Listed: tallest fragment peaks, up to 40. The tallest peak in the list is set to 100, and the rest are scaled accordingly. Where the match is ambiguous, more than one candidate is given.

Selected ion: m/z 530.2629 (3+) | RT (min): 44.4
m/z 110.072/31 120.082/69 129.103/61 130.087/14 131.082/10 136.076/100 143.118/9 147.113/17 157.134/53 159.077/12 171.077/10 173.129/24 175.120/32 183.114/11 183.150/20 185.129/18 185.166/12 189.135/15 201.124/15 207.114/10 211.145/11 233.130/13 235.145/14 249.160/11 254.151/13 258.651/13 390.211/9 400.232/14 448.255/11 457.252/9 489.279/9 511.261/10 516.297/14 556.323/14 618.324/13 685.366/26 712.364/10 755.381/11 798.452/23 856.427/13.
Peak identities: none made
Suggested sequence: not identified

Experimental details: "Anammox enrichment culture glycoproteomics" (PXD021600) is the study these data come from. The study's record names Candidatus Kuenenia stuttgartensis and Candidatus Brocadia sapporoensis. The study characterises the surface-layer protein glycosylation of anammox bacteria, mainly Ca. Kuenenia stuttgartiensis, using a new untargeted glycoproteomics approach that bins glycan masses from high-resolution shotgun proteomics data. Enrichment culture biomass and a gel-isolated putative surface-layer protein of Ca. Brocadia sapporoensis were analysed. Sample conditions: material: enrichment culture biomass. The protein sample was treated with trypsin for digestion. The spectra come from Q Exactive, and fragmentation was by HCD.